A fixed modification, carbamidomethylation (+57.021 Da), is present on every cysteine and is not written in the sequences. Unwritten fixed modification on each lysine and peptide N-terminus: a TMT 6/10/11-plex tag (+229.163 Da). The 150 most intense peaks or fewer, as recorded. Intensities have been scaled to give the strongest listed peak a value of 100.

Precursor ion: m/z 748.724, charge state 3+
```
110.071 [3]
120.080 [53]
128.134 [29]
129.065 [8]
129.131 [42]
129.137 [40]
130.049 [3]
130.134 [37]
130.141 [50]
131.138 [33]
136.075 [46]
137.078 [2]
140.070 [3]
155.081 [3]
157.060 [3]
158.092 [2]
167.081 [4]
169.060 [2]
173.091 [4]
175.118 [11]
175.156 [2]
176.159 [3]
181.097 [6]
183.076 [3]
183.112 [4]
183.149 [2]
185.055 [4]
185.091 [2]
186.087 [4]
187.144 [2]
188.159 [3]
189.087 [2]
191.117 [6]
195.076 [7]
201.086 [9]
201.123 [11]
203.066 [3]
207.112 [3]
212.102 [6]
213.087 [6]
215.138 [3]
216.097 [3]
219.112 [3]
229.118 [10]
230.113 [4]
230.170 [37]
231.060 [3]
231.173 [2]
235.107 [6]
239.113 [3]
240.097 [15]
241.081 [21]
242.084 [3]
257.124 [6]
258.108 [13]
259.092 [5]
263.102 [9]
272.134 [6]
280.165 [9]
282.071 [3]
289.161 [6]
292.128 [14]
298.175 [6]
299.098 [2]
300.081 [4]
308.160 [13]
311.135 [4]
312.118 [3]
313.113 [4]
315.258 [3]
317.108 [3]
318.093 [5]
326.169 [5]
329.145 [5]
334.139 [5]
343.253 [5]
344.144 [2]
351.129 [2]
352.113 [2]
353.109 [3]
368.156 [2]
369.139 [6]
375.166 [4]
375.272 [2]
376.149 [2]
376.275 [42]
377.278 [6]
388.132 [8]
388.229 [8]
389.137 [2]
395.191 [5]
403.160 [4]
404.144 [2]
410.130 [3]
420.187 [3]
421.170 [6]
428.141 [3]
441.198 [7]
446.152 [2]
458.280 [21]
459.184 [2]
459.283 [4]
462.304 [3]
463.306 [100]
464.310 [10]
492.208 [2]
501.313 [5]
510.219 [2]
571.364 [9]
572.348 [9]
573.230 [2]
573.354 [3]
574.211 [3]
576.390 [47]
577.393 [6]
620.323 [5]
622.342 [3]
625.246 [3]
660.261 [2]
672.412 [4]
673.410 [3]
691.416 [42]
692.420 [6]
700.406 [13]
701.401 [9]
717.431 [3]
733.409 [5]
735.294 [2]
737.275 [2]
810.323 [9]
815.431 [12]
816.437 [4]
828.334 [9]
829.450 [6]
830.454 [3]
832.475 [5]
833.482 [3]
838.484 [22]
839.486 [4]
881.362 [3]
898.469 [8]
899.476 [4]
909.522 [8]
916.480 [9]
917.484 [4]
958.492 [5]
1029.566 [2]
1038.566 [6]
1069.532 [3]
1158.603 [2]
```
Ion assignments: 175.12 = y1; 289.16 = y2; 388.23 = y3; 501.31 = y4; 572.35 = y5; 829.45 = y7; 958.49 = y8; 343.25 = b1; 458.28 = b2; 571.36 = b3; 700.41 = b4; 815.43 = b5; 916.48 = b6; 1029.57 = b7; 1158.60 = b8; 158.09 = y1-NH3; 272.13 = y2-NH3; 1069.53 = y9-NH3; 898.47 = b6-H2O; 315.26 = a1; 672.41 = a4; 230.17 = whole tag; 128.13 = reporter ion; 129.13 = reporter ion; 129.14 = reporter ion; 130.13 = reporter ion; 130.14 = reporter ion; 131.14 = reporter ion; 231.17 = whole tag isotope; 459.28 = b2 isotope; 573.35 = y5 isotope; 816.44 = b5 isotope; 830.45 = y7 isotope; 899.48 = b6-H2O isotope; 917.48 = b6 isotope
Plausible peptides: {"IDLEN[Deamidated]TLEQEQEALVNR": "confident"}
Chemical formula: C92[13C]4H159N24[15N]O36; Matched intensity: 34%; Bonds covered: 15 of 16; From protein: Coiled-coil domain-containing protein 6 (CCDC6, Q16204); Taxon: Homo sapiens

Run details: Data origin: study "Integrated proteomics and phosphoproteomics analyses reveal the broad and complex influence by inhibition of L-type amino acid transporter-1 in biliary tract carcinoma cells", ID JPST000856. Derived from Homo sapiens. Recorded for this sample: strain: KKU-100; material: biliary tract cancer cells; extract: whole proteome. Digested with trypsin. These spectra were measured on Q Exactive.